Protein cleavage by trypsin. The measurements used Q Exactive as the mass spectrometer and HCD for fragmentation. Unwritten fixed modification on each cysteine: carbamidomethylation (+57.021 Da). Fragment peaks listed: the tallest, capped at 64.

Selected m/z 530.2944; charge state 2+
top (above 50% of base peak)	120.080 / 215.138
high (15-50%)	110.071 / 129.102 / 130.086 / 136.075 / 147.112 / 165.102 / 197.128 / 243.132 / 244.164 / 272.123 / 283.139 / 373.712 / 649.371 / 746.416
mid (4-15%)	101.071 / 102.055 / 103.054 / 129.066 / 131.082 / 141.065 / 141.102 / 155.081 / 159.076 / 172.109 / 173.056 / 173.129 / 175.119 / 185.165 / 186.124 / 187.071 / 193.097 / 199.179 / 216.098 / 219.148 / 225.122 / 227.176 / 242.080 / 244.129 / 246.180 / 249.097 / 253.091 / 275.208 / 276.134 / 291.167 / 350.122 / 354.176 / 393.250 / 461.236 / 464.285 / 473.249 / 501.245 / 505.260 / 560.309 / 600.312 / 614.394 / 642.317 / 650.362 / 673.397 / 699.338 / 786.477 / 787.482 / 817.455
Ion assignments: imm. Q = 101.071, a1 = 102.055, imm. F = 120.080, y1-H2O = 129.102, y1-NH3 = 130.086, y1 = 147.112, int PG = 155.081, a2 = 215.138, b2-H2O = 225.122, b2 = 243.132, y2 = 246.180, int PGQ = 283.139, int APGQ = 354.176, y7++ = 373.712, y3 = 393.250, y4 = 464.285, int PGQAF = 501.245, int PGQAFV = 600.312, y6 = 649.371, y7 = 746.416, y8 = 817.455
ID: ELAPGQAFVK
Assignment confidence: secure, 99%
Mods: none | Theoretical neutral mass: 1058.5760 Da | Bond coverage: 7 of 9 | Residues the ladder does not order: E1-L2, G5-Q6